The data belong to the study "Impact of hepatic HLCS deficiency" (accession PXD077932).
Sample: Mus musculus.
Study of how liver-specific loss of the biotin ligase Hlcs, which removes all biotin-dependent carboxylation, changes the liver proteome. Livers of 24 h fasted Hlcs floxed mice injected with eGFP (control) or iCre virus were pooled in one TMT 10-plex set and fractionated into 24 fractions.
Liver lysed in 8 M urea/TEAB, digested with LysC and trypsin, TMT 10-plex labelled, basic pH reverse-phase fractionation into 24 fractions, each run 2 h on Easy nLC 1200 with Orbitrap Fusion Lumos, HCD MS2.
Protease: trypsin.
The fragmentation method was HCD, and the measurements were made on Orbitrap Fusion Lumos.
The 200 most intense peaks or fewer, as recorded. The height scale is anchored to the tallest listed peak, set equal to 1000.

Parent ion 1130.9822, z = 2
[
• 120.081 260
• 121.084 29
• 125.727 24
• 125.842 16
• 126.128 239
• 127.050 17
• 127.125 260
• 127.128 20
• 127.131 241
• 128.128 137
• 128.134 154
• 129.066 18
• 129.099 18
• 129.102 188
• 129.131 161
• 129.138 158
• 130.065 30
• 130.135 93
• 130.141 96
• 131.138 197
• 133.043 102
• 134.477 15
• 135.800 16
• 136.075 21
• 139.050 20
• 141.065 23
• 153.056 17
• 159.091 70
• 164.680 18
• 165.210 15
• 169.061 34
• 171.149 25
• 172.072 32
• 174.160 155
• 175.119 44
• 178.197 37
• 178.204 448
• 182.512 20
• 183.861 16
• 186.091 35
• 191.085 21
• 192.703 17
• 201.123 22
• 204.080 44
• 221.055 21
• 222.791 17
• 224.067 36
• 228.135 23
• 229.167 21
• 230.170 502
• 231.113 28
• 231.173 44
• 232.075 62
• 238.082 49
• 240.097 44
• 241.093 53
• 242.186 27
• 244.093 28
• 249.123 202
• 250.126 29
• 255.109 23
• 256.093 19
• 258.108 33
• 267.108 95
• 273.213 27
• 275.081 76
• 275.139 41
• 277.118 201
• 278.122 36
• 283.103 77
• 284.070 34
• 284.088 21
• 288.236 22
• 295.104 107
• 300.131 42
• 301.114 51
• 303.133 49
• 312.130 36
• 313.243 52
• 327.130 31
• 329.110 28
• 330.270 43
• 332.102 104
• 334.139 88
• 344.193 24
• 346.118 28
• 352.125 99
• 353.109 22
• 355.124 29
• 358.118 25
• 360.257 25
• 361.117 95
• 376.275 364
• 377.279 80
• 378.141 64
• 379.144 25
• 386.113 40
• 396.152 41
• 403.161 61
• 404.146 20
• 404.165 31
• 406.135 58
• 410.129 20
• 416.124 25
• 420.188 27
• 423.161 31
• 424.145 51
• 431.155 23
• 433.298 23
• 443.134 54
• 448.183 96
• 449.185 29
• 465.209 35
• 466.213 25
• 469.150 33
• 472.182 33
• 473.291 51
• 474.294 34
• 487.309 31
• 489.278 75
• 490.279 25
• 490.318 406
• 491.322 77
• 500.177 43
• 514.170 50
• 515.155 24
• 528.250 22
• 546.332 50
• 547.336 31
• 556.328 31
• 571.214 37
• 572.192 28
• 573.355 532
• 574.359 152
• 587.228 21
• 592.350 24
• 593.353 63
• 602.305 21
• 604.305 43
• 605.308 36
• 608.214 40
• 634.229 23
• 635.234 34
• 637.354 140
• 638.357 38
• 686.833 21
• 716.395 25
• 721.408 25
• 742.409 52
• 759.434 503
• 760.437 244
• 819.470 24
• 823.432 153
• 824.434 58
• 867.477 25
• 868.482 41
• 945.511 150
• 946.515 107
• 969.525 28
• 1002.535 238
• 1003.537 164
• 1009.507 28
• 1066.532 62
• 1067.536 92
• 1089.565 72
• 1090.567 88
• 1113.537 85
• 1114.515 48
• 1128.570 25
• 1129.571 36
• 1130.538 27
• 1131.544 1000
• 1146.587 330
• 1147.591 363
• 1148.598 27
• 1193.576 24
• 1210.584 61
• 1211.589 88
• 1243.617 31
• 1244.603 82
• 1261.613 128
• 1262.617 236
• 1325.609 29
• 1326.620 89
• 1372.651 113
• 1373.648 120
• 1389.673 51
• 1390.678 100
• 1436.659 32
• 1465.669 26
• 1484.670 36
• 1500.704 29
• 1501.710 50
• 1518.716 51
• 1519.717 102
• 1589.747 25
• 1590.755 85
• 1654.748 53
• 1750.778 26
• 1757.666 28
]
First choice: FEGNC[Carbamidomethyl]AEQDGSGWWM[Oxidation]NK[TMT6plex]
Confidence in the match: very high, 99%
Next best: nothing close
Modifications: carbamidomethylation on C5, oxidation on M15 and a TMT 6/10/11-plex tag on K17
Elemental formula: C94[13C]4H138N25[15N]O32S2
Calculated mass: 2259.9516 Da
Error: -0.8 ppm
Explained intensity: 56%
Bonds covered: 12 of 16
From protein: Fibrinogen gamma chain (Fgg, Q8VCM7)
Protein positions: 347-363
Taxon: Mus musculus
Measured neutral mass: 2259.950 Da
Order not fixed by the main ion series: F1-E2, A6-Q8, G10-S11
Ions assigned:
- 120.081: F immonium
- 121.084: F immonium iso1
- 126.128: reporter ion
- 127.125: reporter ion
- 127.128: reporter ion
- 127.131: reporter ion
- 128.128: reporter ion
- 128.134: reporter ion
- 129.131: reporter ion
- 129.138: reporter ion
- 130.135: reporter ion
- 130.141: reporter ion
- 131.138: reporter ion
- 133.043: C(cam) immonium
- 159.091: W immonium
- 230.170: intact tag
- 231.173: intact tag iso1
- 249.123: a2
- 250.126: a2 iso1
- 277.118: b2
- 278.122: b2 iso1
- 283.103: internal EGN-H2O
- 301.114: internal EGN
- 332.102: internal GNC[Carbamidomethyl]
- 334.139: b3
- 346.118: internal NC[Carbamidomethyl]A
- 361.117: internal C[Carbamidomethyl]AE
- 376.275: y1
- 377.279: y1 iso1
- 420.188: a4
- 431.155: b4-NH3
- 448.183: b4
- 449.185: b4 iso1
- 473.291: y2-NH3
- 474.294: y2-NH3 iso1
- 490.318: y2
- 491.322: y2 iso1
- 573.355: y3-CH4SO
- 574.359: y3-CH4SO iso1
- 608.214: b5
- 637.354: y3
- 638.357: y3 iso1
- 759.434: y4-CH4SO
- 760.437: y4-CH4SO iso1
- 823.432: y4
- 824.434: y4 iso1
- 945.511: y5-CH4SO
- 946.515: y5-CH4SO iso1
- 1002.535: y6-CH4SO
- 1003.537: y6-CH4SO iso1
- 1009.507: y5
- 1066.532: y6
- 1089.565: y7-CH4SO
- 1090.567: y7-CH4SO iso1
- 1146.587: y8-CH4SO
- 1147.591: y8-CH4SO iso1
- 1148.598: y8-CH4SO iso2
- 1210.584: y8
- 1211.589: y8 iso1
- 1261.613: y9-CH4SO
- 1325.609: y9
- 1389.673: y10-CH4SO
- 1518.716: y11-CH4SO
- 1589.747: y12-CH4SO